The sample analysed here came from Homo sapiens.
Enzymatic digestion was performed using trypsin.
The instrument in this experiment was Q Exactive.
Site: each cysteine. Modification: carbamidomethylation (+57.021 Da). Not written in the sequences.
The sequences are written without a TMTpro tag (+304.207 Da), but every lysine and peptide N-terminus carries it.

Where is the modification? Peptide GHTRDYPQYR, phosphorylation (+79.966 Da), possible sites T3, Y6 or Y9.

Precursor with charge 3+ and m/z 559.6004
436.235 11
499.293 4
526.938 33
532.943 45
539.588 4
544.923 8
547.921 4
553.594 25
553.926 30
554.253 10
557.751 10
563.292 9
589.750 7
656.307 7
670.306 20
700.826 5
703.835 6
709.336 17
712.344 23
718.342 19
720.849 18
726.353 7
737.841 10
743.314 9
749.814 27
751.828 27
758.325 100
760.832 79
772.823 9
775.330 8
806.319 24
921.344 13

Fits Y6, not T3: b5^2 at 436.235, y5 at 806.319 and y6 at 921.344. b6^2 at 557.751, y4 at 563.292 and b8^2 at 670.306: consistent with Y6, not with Y9. So it is Y6: GHTRDY[+79.9663]PQYR.

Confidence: very high
Assignments:
b5^2 436.235
b2 499.293
precursor-H3PO4^3 526.938
precursor-H2O^3 553.594
precursor-NH3^3 553.926
b6^2 557.751
y4 563.292
y8^2 589.750
b8^2 670.306
y5 806.319
y6 921.344